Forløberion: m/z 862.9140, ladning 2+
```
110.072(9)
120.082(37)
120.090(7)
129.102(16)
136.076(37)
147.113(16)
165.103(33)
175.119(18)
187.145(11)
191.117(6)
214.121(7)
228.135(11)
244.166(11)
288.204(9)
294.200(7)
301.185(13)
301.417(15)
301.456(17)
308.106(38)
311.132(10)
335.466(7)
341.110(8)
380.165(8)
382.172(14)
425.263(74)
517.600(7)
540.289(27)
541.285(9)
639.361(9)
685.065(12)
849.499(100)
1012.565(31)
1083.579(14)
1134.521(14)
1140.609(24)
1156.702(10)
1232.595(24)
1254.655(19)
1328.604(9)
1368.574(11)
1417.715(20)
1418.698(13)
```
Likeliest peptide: FC[Carbamidomethyl]YNGAYPLVN[Deamidated]HLR
Assignment confidence: 0.99
Modified residues: carbamidomethylation on C2 and deamidation on N11; Elemental formula: C79H113N21O21S; Precursor error: -0.4 ppm; Intensity explained: 59%; Cleavages seen: 11 of 13; Taxon: Danio rerio; Measured neutral mass: 1723.813 Da
Peak assignments:
- 110.072: imm. H
- 120.082: imm. F
- 136.076: imm. Y
- 175.119: y1
- 288.204: y2
- 308.106: b2
- 425.263: y3
- 540.289: y4
- 639.361: y5
- 849.499: y7
- 1012.565: y8
- 1083.579: y9
- 1140.609: y10
- 1254.655: y11
- 1417.715: y12

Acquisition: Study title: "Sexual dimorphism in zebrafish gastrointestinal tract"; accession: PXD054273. Species sampled: Danio rerio. enzyme=trypsin. MS instrument: Q Exactive HF | fragmentation: HCD.